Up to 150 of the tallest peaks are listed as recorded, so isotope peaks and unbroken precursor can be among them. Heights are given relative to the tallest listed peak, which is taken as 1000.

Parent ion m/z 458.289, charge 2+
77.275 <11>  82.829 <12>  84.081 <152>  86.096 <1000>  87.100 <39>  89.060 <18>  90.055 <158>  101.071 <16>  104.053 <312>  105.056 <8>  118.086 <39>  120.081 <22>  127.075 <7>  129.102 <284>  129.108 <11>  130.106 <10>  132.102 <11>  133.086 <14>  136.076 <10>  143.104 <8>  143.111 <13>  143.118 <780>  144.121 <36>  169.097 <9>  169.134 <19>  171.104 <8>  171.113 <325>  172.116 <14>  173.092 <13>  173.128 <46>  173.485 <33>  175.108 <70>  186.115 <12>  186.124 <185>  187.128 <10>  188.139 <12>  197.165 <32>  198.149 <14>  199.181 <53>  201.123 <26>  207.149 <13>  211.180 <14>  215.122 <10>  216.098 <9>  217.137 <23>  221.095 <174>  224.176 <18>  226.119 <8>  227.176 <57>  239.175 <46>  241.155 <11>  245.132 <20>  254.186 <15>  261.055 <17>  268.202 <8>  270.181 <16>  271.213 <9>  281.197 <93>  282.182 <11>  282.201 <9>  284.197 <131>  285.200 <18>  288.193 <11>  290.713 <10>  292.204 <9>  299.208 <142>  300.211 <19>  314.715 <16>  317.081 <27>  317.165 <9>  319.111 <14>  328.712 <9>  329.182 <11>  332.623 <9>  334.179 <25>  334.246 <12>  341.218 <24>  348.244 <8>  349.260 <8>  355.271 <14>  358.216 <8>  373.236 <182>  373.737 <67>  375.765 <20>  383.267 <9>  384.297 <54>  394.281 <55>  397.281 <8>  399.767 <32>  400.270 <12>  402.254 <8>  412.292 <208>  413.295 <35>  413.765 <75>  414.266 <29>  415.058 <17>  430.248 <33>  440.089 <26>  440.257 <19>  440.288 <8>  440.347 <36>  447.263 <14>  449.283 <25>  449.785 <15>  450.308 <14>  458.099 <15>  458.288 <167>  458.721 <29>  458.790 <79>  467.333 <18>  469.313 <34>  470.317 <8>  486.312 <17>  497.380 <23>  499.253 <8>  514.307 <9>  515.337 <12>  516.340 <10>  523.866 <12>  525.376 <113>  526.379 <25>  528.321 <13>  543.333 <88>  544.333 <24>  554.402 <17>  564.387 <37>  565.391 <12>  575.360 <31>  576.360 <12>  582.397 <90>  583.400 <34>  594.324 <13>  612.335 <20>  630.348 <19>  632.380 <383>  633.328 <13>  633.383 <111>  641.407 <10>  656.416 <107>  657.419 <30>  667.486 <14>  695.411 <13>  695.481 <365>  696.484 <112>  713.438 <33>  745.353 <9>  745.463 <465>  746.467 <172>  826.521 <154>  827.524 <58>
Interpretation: GLLGKILMA
Confidence: 99%
Molecular formula: C42H78N10O10S; Intensity explained: 75%; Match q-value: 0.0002; Measured neutral mass: 914.563 Da; Order not shown by the fragments: G1-L2
Assignments: immonium K-NH3 at 84.081, immonium L/I at 86.096, immonium L/I isotope at 87.100, y1 at 90.055, immonium M at 104.053, immonium M isotope at 105.056, a2 at 143.118, a2 isotope at 144.121, b2 at 171.113, b2 isotope at 172.116, internal GK at 186.124, internal GK isotope at 187.128, internal LL-CO at 199.181, internal LM-CO at 217.137, y2 at 221.095, internal LL at 227.176, internal LM at 245.132, b3 at 284.197, b3 isotope at 285.200, internal LGK at 299.208, internal LGK isotope at 300.211, y3 at 334.179, b4 at 341.218, b7²⁺ at 348.244, internal KIL at 355.271, internal ILM at 358.216, y7²⁺ at 373.236, y7²⁺ isotope at 373.737, internal LLGK at 412.292, internal LLGK isotope at 413.295, b8²⁺ at 413.765, b8²⁺ isotope at 414.266, y4 at 447.263, precursor-H2O²⁺ at 449.283, precursor-H2O²⁺ isotope at 449.785, precursor²⁺ at 458.288, precursor²⁺ isotope at 458.790, b5 at 469.313, b5 isotope at 470.317, internal KILM at 486.312, a6 at 554.402, b6-H2O at 564.387, b6-H2O isotope at 565.391, y5 at 575.360, y5 isotope at 576.360, b6 at 582.397, b6 isotope at 583.400, y6 at 632.380, y6 isotope at 633.383, a7 at 667.486, b7 at 695.481, b7 isotope at 696.484, y7 at 745.463, y7 isotope at 746.467, b8 at 826.521, b8 isotope at 827.524

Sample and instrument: This sample is of Homo sapiens origin. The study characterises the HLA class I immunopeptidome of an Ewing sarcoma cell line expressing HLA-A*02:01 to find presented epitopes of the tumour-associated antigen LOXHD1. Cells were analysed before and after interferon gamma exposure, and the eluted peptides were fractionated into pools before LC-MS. Experimental condition: run type: fraction series; strain: SK-N-MC expressing HLA-A*02:01; material: cells; health: Ewing sarcoma; treatment: interferon gamma; dose: 100 IU/mL; time: 24 h; extract: HLA class I peptides (bb7.2 immunoprecipitation); fraction: 6. Proteolytic digestion was not part of the sample preparation. Instrument used: Orbitrap Fusion. Fragmentation used: HCD.